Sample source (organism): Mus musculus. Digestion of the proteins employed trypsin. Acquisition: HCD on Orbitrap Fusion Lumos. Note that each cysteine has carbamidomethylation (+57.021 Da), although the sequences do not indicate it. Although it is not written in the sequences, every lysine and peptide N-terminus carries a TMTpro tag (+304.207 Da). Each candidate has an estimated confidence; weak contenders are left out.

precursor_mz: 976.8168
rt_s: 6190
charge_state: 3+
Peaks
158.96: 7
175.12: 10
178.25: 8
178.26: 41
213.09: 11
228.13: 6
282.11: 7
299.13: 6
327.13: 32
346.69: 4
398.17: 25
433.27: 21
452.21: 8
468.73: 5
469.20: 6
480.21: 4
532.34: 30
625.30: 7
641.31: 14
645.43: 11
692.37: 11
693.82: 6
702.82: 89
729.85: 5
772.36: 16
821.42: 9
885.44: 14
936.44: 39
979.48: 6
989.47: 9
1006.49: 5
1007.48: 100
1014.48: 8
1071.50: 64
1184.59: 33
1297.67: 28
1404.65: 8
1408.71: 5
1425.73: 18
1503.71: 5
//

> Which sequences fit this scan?
QVCEDAPDNAVQLLGELMNQSHR
Estimated confidence: secure

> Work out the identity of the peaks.
m/z 175.12: y1+
m/z 641.31: y5+
m/z 772.36: y6+
m/z 885.44: y7+
m/z 1014.48: y8+
m/z 1071.50: y9+
m/z 1184.59: y10+
m/z 1297.67: y11+
m/z 1425.73: y12+
m/z 433.27: b1+
m/z 532.34: b2+
m/z 692.37: b3+
m/z 821.42: b4+
m/z 936.44: b5+
m/z 1007.48: b6+
m/z 1404.65: b10+
m/z 1503.71: b11+
m/z 1408.71: y12-NH3+
m/z 989.47: b6-H2O+
m/z 979.48: a6+
m/z 213.09: internal PD
m/z 228.13: internal VQ
m/z 327.13: internal PDN
m/z 398.17: internal APDN
m/z 625.30: internal PDNAVQ